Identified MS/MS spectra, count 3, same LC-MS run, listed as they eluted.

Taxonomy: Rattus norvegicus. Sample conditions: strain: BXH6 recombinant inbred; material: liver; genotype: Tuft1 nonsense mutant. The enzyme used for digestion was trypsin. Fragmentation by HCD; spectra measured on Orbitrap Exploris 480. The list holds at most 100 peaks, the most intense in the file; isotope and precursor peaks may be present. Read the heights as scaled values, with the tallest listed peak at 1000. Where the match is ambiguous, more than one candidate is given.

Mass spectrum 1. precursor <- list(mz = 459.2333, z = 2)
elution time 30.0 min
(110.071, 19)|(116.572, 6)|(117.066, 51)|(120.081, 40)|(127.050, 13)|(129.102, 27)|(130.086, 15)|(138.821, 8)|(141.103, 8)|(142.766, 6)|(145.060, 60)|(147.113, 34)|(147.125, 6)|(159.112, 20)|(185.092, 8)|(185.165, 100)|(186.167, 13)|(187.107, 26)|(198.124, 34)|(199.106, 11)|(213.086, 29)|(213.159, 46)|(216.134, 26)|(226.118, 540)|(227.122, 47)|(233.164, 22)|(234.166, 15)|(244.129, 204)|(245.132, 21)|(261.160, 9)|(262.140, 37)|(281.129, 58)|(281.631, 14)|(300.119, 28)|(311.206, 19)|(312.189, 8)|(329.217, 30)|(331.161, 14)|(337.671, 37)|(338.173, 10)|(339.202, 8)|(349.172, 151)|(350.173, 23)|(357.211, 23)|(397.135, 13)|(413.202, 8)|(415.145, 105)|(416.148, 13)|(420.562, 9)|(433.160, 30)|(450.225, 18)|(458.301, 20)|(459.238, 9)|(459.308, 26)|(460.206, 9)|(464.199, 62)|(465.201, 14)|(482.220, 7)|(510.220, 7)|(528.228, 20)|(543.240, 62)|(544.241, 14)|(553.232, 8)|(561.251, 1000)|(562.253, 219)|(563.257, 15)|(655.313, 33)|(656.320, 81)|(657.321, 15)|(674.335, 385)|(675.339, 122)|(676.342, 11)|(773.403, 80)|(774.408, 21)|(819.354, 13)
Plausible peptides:
1. GSVLPDSDK (0.99)
Cleavages seen: 7 of 8; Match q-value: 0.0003; Residues the ladder does not order: G1-S2
Explained peaks: 117.066: a2, 127.050: b2-H2O, 129.102: y1-H2O, 130.086: y1-NH3, 145.060: b2, 147.113: y1, 159.112: int SV-CO, 185.092: int PD-CO, 185.165: int VL-CO, 186.167: int VL-CO isotope, 187.107: int SV, 213.086: int PD, 213.159: int VL, 216.134: a3, 226.118: b3-H2O, 227.122: b3-H2O isotope, 244.129: b3, 245.132: b3 isotope, 262.140: y2, 281.129: y5++, 281.631: y5++ isotope, 300.119: int PDS, 329.217: a4, 331.161: y3-H2O, 337.671: y6++, 338.173: y6++ isotope, 339.202: b4-H2O, 349.172: y3, 350.173: y3 isotope, 357.211: b4, 413.202: int LPDS, 415.145: int PDSD, 416.148: int PDSD isotope, 450.225: p-H2O++, 464.199: y4, 465.201: y4 isotope, 543.240: y5-H2O, 544.241: y5-H2O isotope, 561.251: y5, 562.253: y5 isotope, 563.257: y5 2nd isotope, 656.320: b7, 657.321: b7 isotope, 674.335: y6, 675.339: y6 isotope, 676.342: y6 2nd isotope, 773.403: y7, 774.408: y7 isotope

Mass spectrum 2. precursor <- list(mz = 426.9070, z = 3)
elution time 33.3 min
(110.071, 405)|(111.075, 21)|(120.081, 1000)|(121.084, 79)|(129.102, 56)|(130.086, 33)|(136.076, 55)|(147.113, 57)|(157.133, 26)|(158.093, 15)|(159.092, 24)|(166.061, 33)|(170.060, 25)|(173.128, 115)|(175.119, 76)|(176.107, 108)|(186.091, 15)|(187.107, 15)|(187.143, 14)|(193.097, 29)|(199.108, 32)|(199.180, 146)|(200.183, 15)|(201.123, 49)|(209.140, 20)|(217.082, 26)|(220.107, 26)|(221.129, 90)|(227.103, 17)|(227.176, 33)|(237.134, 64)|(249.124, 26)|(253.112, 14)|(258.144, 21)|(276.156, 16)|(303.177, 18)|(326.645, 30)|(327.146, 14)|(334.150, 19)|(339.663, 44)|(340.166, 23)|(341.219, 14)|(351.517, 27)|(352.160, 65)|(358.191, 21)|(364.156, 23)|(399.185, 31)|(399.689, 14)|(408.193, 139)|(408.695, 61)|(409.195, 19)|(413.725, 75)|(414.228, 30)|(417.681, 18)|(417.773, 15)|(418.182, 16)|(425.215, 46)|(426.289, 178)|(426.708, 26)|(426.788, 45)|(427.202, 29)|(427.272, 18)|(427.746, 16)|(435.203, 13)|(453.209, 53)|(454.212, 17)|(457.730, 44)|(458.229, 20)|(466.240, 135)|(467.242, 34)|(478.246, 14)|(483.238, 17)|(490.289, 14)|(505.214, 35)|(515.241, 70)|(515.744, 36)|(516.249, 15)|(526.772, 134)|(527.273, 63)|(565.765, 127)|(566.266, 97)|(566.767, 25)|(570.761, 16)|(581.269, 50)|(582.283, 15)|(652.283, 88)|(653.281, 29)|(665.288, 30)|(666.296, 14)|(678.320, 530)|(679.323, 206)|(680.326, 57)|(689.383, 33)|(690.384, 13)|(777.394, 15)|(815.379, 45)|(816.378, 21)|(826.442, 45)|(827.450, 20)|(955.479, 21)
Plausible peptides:
1. LLPEHAQTLEK (0.99)
Cleavages seen: 7 of 10; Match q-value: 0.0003; Residues the ladder does not order: A6-Q7, T8-L9
Explained peaks: 110.071: H immonium, 111.075: H immonium isotope, 129.102: y1-H2O, 130.086: y1-NH3, 147.113: y1, 199.180: a2, 200.183: a2 isotope, 227.176: b2, 237.134: y4-NH3++, 258.144: y2-H2O, 276.156: y2, 351.517: y9+++, 413.725: y7++, 414.228: y7++ isotope, 478.246: y8++, 490.289: y4, 526.772: y9++, 527.273: y9++ isotope, 689.383: y6, 690.384: y6 isotope, 826.442: y7, 827.450: y7 isotope, 955.479: y8

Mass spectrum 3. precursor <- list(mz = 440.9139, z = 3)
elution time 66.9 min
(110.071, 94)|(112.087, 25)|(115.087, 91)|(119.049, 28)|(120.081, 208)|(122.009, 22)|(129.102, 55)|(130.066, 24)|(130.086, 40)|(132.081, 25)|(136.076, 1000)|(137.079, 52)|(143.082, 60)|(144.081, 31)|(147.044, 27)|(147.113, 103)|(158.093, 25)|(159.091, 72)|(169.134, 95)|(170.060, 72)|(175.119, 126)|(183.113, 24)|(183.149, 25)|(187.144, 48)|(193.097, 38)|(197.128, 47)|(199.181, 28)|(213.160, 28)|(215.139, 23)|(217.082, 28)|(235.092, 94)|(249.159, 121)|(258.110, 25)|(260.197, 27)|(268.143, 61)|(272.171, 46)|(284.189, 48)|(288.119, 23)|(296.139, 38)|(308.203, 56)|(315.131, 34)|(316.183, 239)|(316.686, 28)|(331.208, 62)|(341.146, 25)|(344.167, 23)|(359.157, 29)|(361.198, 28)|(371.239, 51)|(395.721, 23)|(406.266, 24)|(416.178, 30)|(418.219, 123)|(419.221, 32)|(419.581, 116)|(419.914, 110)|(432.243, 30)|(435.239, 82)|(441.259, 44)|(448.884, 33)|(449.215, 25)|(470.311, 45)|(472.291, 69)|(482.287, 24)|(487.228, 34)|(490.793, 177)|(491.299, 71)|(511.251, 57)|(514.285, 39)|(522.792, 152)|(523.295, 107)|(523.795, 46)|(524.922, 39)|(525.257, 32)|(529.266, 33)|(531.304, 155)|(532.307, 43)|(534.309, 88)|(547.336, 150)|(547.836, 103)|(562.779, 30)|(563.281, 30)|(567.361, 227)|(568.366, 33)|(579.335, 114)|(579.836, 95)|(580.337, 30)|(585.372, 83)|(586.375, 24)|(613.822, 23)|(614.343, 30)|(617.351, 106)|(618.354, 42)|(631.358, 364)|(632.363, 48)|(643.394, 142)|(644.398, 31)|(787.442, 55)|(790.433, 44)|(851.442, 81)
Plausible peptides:
1. YIRPLM[Oxidation]LGWR (0.99)
Cleavages seen: 7 of 9; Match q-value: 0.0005; Residues the ladder does not order: R3-L5
Explained peaks: 112.087: R-NH3 immonium, 136.076: Y immonium, 137.079: Y immonium isotope, 158.093: y1-NH3, 159.091: W immonium, 175.119: y1, 249.159: a2, 344.167: y2-NH3, 361.198: y2, 395.721: b6++, 418.219: y3, 419.221: y3 isotope, 419.581: p-CH4SO+++, 419.914: p-CH4SO+++ isotope, 435.239: p-NH3+++, 490.793: y8-CH4SO++, 491.299: y8-CH4SO++ isotope, 514.285: y4-NH3, 522.792: y8++, 523.295: y8++ isotope, 523.795: y8++ 2nd isotope, 531.304: y4, 532.307: y4 isotope, 547.336: y9-CH4SO++, 547.836: y9-CH4SO++ isotope, 579.335: y9++, 579.836: y9++ isotope, 580.337: y9++ 2nd isotope, 614.343: y5-CH4SO, 643.394: b5, 644.398: b5 isotope, 790.433: b6
Likely also present: AADTIGYPVM[Oxidation]IR [z=3] - 143.082: b2, 258.110: b3, 359.157: b4, 529.266: b6, 534.309: y4, 631.358: y5, 851.442: y7